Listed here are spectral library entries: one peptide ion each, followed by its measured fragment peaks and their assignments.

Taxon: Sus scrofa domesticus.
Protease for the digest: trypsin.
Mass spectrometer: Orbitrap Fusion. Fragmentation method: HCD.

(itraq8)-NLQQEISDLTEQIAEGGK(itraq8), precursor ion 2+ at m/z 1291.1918
141.094/7
143.102/19
145.099/12
145.110/4
147.110/9
163.111/7
173.470/5
201.179/28
203.184/15
205.190/5
219.188/17
221.194/8
223.200/4
240.098/4 int. QE-H2O
258.108/4 int. QE
305.208/39
314.152/4
322.234/5
388.282/7
391.258/10 a1
419.250/100 b1
451.314/21 y1
504.340/26 a2
508.336/15 y2
532.335/42 b2
549.360/9
565.357/48 y3
628.375/4
632.397/9 a3
660.394/41 b3
676.387/4 y4-H2O
677.415/8
678.410/5
692.405/9
694.399/22 y4
760.458/5 a4
765.438/38 y5
788.456/23 b4
872.468/4
878.524/13 y6
889.500/9 a5
900.473/7 b5-NH3
917.494/41 b5
989.556/6 y7-NH3
1003.590/4
1006.580/10 y7
1030.580/12 b6
1031.579/13 b6 isotope
1032.565/4
1117.605/4 b7
1118.611/6 y8-NH3
1135.620/8 y8
1215.616/4 b8-NH3
1232.641/14 b8
1236.660/8 y9
1282.682/6 prec-NH3(2+)
1346.720/4
1349.743/7 y10
1350.757/10 y10 isotope
1351.741/4
1551.812/5 y12
1552.809/10 y12 isotope
1665.898/5
1794.947/4
ID confidence: very strong, 99%

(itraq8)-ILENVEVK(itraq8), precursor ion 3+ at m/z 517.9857
110.071/32
129.103/6
131.090/18
133.090/44
136.076/9
139.087/10
141.093/17
141.103/5
143.101/17
145.098/8
145.110/6
146.109/8
147.110/20
149.045/6
149.117/9
153.107/19
157.097/5
159.091/9
159.104/9
161.111/5
163.111/7
164.132/6
167.056/6
175.119/15
183.113/7
186.124/7
201.124/9
201.180/28
203.184/30
205.191/16
219.190/24
221.195/27
223.160/6
223.201/12
226.082/9
229.119/7
243.134/8
244.093/7
248.152/6
250.151/21
275.125/5
280.130/7
288.204/15
299.062/25
305.207/34
323.218/14
324.145/5
344.978/7
357.174/5 int. LEN
390.297/13 a1
404.275/11
418.292/100 b1
451.314/87 y1
531.375/41 b2
548.372/5
550.382/38 y2
614.831/6
660.419/42 b3
679.426/21 y3
746.469/6 a4
774.462/63 b4
841.421/8
873.530/8 b5
1002.579/6 b6
ID confidence: very strong, 99%

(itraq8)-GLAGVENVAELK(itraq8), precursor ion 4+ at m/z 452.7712
129.103/17 int. GV-CO
130.087/4
136.076/4
139.087/6
141.093/10
143.101/10
145.098/4
145.112/4
147.110/12
149.117/6
153.107/20
157.097/9 int. GV
159.104/4
173.092/5 int. AE-CO
181.061/4
186.124/10 int. NV-CO
197.129/5
199.072/3
201.088/10 int. AE
201.181/18
203.184/27
205.191/12
213.114/4
214.119/6 int. NV
215.119/4
215.142/4
219.191/14
221.194/20
223.201/9
226.082/21 int. EN-H2O
229.118/5 int. VE
233.131/3
244.093/18 int. EN
273.679/7
280.129/6
297.156/6
302.191/7
305.208/12
325.151/6
343.162/8
351.723/4
361.227/6
362.229/100 b1
404.277/4
447.319/33 a2
450.313/4
474.315/4
475.314/66 b2
510.332/3
518.358/4 a3
522.800/4
533.321/4
546.351/27 b3
564.398/24 y2
593.306/4
602.373/5
603.372/78 b4
674.445/9 a5
675.435/7 y3-H2O
693.441/10 y3
702.441/29 b5
764.479/10 y4
831.484/27 b6
945.527/24 b7
ID confidence: very strong, 99%

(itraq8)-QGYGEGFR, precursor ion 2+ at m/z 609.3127
110.072/14
136.076/24 immonium Y
139.087/19
141.094/27
143.101/28
145.100/13
145.110/11
147.110/26
149.117/14
157.097/19
158.081/16
158.093/26 y1-NH3
158.109/18
159.104/28
160.088/9
160.116/10
161.111/13
163.111/14
175.119/73 y1
177.102/12
187.071/11
201.180/47
203.184/62
205.191/32
219.191/24
221.194/28
223.201/16
244.093/10 int. GEG
304.225/10
305.162/14 y2-NH3
305.208/24
355.070/16
362.182/17 y3-NH3
362.230/11
379.209/57 y3
404.277/11
405.271/13 a1
433.266/44 b1
434.261/10
451.315/20
490.289/15 b2
548.247/9 y5-NH3
565.274/26 y5
600.797/12 prec-NH3(2+)
625.357/9 a3
653.353/10 b3
710.369/10 b4
728.331/17 y6
785.357/58 y7
795.339/12
814.430/8
839.412/10 b5
895.395/21
896.396/54
913.407/100
915.428/12
997.425/11
999.420/11
1053.495/14
1057.502/8
1069.495/13
1071.510/33
1073.514/24
1075.514/18
ID confidence: very strong, 99%

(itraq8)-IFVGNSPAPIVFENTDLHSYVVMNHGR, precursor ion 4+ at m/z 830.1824
110.072/29 immonium H
136.076/10 immonium Y
139.087/10
141.093/12
141.103/13 int. PA-CO
143.101/13
147.110/15
157.097/8 int. VG
169.098/20 int. PA
175.120/18 y1
183.150/85 int. PI-CO
201.181/12
203.184/15
205.122/10
211.145/69 int. PI
219.150/13 int. FV-CO
219.190/12
221.195/12
232.141/11 y2
247.144/11 int. FV
259.104/9 int. GNS
277.119/9 int. FE
305.207/26
310.213/26 int. PIV
369.200/15 y3
390.297/14 a1
418.293/100 b1
436.249/36
451.315/22
452.761/25
461.768/26
483.243/17 y4
537.372/12 a2
565.361/84 b2
600.289/9 y10(2+)
614.283/26 y5
636.435/10 a3
645.333/11
664.430/48 b3
713.353/32 y6
721.453/32 b4
760.362/10
812.422/25 y7
821.894/10 y14(2+)
835.495/37 b5
886.402/10
894.545/8
904.517/33 b6-H2O
922.527/47 b6
951.438/10 y16-NH3(2+)
959.950/22 y16(2+)
960.448/29 y16(2+) isotope
975.484/30 y8
1000.980/10 y17-NH3(2+)
1009.484/17 y17(2+)
1020.508/8
1021.518/9
1062.510/63 y9
1073.593/8 b8-NH3
1090.619/37 b8
1092.589/10
1114.563/13 y19(2+)
1199.576/40 y10
1312.658/15 y11
ID confidence: very strong, 99%

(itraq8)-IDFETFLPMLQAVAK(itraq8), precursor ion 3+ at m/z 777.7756
133.065/32
141.094/12
143.101/13
147.110/11
153.102/11
153.139/8
155.154/100
158.081/8
159.104/8
160.088/21
162.095/9
167.056/8
171.149/14
173.463/24
175.119/9
184.074/26
185.082/9
187.127/8
201.105/28
201.181/18
203.095/11
203.122/8
203.184/20
205.191/8
219.191/20
221.194/17
223.063/12
223.201/9
229.100/35
242.151/10
253.079/25
255.086/16
285.010/19
286.010/8
299.061/25
301.061/10
305.207/14
342.186/15
355.070/44
357.068/30
359.030/30
360.027/13
361.025/16
379.156/61
395.151/13
397.161/40
418.292/19 b1
451.313/50 y1
470.247/12
522.351/50 y2
533.320/31 b2
621.419/25 y3
680.393/9 b3
692.467/18
693.458/8
809.430/20 b4
820.515/9 y5
892.466/30 b5-H2O
910.476/22 b5
1029.555/10 a6
1039.529/13 b6-H2O
1040.549/9
1057.545/38 b6
1170.630/37 b7
ID confidence: very strong, 99%